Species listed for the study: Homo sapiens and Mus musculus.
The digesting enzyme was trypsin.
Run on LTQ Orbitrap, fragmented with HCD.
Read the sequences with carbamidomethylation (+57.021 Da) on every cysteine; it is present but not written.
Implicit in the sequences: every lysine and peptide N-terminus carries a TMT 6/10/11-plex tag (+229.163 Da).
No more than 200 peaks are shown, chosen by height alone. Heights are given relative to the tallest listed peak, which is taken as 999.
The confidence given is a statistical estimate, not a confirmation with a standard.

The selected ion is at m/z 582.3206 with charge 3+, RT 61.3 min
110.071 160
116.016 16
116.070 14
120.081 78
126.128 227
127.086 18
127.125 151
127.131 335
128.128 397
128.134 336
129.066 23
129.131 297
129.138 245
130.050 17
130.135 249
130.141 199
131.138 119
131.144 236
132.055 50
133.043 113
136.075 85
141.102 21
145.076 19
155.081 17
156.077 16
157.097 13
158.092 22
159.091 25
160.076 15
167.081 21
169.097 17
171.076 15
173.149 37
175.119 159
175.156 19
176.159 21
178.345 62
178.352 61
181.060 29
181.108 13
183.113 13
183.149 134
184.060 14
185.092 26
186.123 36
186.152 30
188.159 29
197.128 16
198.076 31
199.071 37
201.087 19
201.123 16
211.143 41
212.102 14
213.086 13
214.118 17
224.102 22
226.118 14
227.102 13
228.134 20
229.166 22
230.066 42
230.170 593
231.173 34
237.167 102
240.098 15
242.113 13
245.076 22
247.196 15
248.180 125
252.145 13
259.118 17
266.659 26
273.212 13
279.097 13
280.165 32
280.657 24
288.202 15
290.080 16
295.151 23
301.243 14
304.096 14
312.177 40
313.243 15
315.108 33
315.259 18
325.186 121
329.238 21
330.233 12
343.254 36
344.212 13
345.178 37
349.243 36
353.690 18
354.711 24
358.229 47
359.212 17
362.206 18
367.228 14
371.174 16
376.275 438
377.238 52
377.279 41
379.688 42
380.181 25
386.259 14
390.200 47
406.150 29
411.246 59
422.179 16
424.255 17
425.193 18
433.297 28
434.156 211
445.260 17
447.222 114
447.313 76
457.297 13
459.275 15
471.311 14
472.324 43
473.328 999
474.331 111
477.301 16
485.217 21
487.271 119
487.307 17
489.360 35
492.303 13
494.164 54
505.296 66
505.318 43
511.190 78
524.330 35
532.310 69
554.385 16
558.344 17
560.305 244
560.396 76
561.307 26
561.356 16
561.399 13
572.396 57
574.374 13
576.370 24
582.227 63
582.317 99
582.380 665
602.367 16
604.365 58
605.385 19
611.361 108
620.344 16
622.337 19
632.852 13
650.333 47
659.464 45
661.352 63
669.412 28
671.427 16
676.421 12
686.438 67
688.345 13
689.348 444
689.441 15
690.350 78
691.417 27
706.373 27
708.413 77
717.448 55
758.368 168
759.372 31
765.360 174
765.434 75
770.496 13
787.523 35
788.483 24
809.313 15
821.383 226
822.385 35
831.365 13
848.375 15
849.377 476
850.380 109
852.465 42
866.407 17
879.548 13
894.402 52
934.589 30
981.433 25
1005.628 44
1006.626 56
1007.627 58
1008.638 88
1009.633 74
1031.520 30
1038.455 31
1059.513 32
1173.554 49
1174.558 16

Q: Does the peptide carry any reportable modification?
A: Modifications to report: none.

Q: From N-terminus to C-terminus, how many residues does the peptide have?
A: 11 amino acid residues.

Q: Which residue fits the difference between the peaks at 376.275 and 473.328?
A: The spacing of 97.053 matches proline (P), whose residue mass is 97.053.

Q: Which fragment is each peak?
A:
376.275	y1
473.328	y2
237.167	y2^2
572.396	y3
686.438	y4
390.200	b1
447.222	b2
560.305	b3
689.348	b4
849.377	b5
1059.513	b7
1173.554	b8
554.385	y3-18
669.412	y4-17
879.548	y6-17
831.365	b5-18
362.206	a1
532.310	a3
661.352	a4
821.383	a5
1031.520	a7
582.317	precursor^3
325.186	int. PLN
371.174	int. CPL
424.255	int. PLNV
485.217	int. CPLN
133.043	immonium C(cam)
230.170	intact tag
126.128	reporter ion
127.125	reporter ion
127.131	reporter ion
128.128	reporter ion
128.134	reporter ion
129.131	reporter ion
129.138	reporter ion
130.135	reporter ion
130.141	reporter ion
131.138	reporter ion
131.144	reporter ion
231.173	intact tag iso1
377.279	y1 iso1
474.331	y2 iso1
561.307	b3 iso1
690.350	b4 iso1
822.385	a5 iso1
850.380	b5 iso1
1174.558	b8 iso1

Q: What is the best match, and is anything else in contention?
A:
- CGLECPLNVPK (confidence 99%)

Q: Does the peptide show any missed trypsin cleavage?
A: Zero.

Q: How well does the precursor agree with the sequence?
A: Error in ppm: -1.0 (calculated m/z 582.3212).

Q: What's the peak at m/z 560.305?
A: The signal at m/z 560.305 is annotated b3: the first 3 residues (CGL), charge 1+.